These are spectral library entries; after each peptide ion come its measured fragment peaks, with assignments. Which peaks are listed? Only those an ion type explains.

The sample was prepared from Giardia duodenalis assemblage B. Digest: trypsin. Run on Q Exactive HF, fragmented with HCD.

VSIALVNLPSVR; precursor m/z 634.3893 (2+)
157.134, 1274 [int(IA-28)]
159.113, 1097 [a2]
169.097, 1163 [b2-18]
173.128, 1310 [int(SI-28)]
175.119, 3350 [y1]
185.128, 2595 [int(IA)]
187.108, 2340 [b2]
201.123, 1511 [int(SI)]
254.151, 841 [int(SIA-18)]
272.160, 2605 [int(SIA)]
282.181, 4260 [b3-18]
284.197, 909 [int(ALV)]
298.212, 1146 [int(IAL)]
300.191, 2020 [b3]
343.235, 633 [a4]
353.217, 1967 [b4-18]
371.230, 2725 [b4]
385.244, 1249 [int(SIAL)]
441.244, 1371 [y4-17]
458.272, 5493 [y4]
466.302, 1538 [b5-18]
484.315, 640 [b5]
571.356, 2129 [y5]
685.398, 8564 [y6]
784.467, 10000 [y7]
897.552, 6650 [y8]
968.589, 6514 [y9]
1081.671, 955 [y10]
Conf.: near certain

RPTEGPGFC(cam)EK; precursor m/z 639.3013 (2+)
102.055, 2639 [immonium E]
120.081, 3824 [immonium F]
129.102, 10000 [y1-18]
130.087, 6143 [y1-17]
133.043, 5928 [immonium C(cam)]
147.113, 9796 [y1]
258.145, 3989 [y2-18]
436.183, 5251 [y3]
484.250, 2643 [b4]
630.289, 6259 [p-18^2+]
630.781, 7747 [p-17^2+]
695.344, 3163 [b7]
794.349, 2607 [y7]
814.417, 2983 [a8]
842.420, 6512 [b8]
906.372, 6006 [y8-17]
974.451, 2433 [a9]
1002.442, 2734 [b9]
1103.491, 2758 [y10-18]
1131.492, 4534 [b10]
Conf.: near certain

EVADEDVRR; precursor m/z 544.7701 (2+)
84.045, 340 [immonium E-18]
102.055, 748 [a1]
112.087, 1782 [immonium R-17]
159.076, 313 [int(AD-28)]
175.119, 6111 [y1]
187.071, 744 [int(AD)]
201.123, 8702 [a2]
211.108, 1323 [b2-18]
229.118, 2439 [b2]
245.076, 593 [int(DE)]
273.161, 1138 [y4^2+]
282.145, 844 [b3-18]
300.154, 245 [b3]
314.193, 445 [y2-17]
316.113, 452 [int(ADE)]
328.678, 809 [y5-18^2+]
337.683, 8672 [y5^2+]
360.104, 380 [int(DED)]
395.196, 895 [y6^2+]
397.173, 701 [b4-18]
413.262, 634 [y3-17]
430.288, 2214 [y3]
430.715, 2754 [y7^2+]
431.140, 576 [int(ADED)]
480.247, 2370 [y8^2+]
500.243, 324 [int(EDVR)]
528.294, 1052 [y4-17]
535.765, 10000 [p-18^2+]
656.349, 291 [y5-18]
657.330, 1033 [y5-17]
659.248, 332 [b6]
674.356, 485 [y5]
772.355, 1243 [y6-17]
789.388, 412 [y6]
843.394, 2155 [y7-17]
860.426, 1156 [y7]
914.421, 1053 [b8]
Conf.: near certain